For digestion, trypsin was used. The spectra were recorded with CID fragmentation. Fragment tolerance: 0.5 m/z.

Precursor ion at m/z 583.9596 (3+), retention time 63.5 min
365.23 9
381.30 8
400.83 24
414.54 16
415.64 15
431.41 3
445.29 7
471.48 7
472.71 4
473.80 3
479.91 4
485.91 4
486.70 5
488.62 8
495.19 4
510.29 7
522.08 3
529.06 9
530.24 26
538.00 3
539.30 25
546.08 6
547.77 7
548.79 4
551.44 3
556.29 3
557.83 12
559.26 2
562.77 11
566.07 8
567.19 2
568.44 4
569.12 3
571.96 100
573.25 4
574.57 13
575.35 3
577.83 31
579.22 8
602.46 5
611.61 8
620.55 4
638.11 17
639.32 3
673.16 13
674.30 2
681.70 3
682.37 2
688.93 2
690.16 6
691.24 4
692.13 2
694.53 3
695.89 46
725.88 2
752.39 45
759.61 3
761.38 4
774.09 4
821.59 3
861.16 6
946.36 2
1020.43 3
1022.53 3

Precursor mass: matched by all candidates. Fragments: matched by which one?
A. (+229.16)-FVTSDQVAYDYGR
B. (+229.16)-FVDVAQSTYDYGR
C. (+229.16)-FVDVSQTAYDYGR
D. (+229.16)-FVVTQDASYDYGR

Choose B, (+229.16)-FVDVAQSTYDYGR. Ion types: b and y; matched: 5 for A, 10 for B, 5 for C and 7 for D.

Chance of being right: 99%
Peak labels:
510.29	y4
673.16	y5
638.11	y11^2
761.38	b5
539.30	b8^2
530.24	b8-H2O^2
577.83	parent-H2O^3
674.30	y5 isotope